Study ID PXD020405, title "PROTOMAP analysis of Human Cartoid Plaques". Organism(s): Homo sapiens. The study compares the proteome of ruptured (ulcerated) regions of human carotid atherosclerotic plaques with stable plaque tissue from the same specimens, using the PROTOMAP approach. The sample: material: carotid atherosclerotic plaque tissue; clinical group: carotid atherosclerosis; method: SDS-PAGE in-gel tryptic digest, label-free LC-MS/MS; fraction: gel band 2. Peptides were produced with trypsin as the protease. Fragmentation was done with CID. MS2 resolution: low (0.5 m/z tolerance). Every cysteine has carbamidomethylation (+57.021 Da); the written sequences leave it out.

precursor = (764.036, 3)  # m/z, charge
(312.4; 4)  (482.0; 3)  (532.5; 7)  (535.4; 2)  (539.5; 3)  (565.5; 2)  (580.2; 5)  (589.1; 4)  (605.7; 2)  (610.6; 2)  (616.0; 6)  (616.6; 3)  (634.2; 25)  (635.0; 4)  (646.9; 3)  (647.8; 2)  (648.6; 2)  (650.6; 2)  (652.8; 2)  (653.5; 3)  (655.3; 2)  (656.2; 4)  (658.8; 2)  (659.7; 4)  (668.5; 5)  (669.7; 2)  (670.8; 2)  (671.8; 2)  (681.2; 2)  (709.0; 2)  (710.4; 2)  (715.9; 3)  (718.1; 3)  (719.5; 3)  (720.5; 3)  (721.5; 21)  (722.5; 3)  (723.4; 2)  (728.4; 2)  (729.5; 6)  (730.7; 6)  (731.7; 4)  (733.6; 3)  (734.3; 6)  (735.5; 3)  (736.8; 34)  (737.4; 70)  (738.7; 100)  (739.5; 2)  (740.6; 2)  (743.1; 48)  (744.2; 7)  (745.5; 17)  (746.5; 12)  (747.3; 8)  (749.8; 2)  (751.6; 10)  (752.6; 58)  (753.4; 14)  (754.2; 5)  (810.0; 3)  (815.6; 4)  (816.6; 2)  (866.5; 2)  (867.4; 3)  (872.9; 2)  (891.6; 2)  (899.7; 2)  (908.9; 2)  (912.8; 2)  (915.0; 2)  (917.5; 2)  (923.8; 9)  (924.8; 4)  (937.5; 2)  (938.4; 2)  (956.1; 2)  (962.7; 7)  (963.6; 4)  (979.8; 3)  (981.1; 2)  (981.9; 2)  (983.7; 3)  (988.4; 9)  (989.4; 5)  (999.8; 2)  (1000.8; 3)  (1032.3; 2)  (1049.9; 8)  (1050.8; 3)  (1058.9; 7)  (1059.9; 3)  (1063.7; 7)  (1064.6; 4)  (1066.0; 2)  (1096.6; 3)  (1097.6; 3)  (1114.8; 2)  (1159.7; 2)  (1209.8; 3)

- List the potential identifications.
  EWENNKEALLTFM(+15.99)EQVHR (prob. 99%)

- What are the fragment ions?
  312.4 is y2 +HR; 539.5 is y4 +QV; 668.5 is y5 +E; 815.6 is y6 +M(+15.99); 962.7 is y7 +F; 1063.7 is y8 +T; 589.1 is y9^2+ +L; 745.5 is y12^2+ +EAL; 923.8 is y15^2+ +NNK; 988.4 is y16^2+ +E; 721.5 is y17^3+ +W; 738.7 is b12^2+; 1049.9 is b17-H2O^2+; 816.6 is y6 isotope; 963.6 is y7 isotope; 1064.6 is y8 isotope

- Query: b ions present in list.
  b12.